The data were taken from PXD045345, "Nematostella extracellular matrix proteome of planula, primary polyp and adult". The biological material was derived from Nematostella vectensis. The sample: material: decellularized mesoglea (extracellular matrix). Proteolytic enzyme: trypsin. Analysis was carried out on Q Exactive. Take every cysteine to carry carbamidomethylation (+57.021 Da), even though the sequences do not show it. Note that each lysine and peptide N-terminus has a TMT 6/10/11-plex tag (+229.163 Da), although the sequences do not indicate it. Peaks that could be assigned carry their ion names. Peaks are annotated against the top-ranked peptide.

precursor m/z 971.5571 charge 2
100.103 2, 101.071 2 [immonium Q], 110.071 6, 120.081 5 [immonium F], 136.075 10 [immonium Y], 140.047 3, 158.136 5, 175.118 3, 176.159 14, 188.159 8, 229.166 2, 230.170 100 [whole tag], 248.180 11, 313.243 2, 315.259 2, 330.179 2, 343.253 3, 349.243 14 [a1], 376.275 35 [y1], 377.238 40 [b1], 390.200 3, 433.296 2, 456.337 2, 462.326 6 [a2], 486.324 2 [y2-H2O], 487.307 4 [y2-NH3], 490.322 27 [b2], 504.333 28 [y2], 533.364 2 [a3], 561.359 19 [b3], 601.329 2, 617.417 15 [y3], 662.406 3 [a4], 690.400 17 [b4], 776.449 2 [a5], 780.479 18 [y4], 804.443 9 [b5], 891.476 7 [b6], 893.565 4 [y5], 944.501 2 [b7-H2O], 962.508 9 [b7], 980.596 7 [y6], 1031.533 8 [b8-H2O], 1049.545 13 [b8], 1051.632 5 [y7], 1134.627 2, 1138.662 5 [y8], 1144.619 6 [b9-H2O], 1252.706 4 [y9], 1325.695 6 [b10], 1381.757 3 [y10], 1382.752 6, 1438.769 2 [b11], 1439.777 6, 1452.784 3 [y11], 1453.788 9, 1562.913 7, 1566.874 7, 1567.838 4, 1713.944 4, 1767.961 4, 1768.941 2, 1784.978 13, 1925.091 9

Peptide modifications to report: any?
Negative.

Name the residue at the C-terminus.
Residue: lysine (K).

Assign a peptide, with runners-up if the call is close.
* FLAENSASIYIQK | almost certain, 99%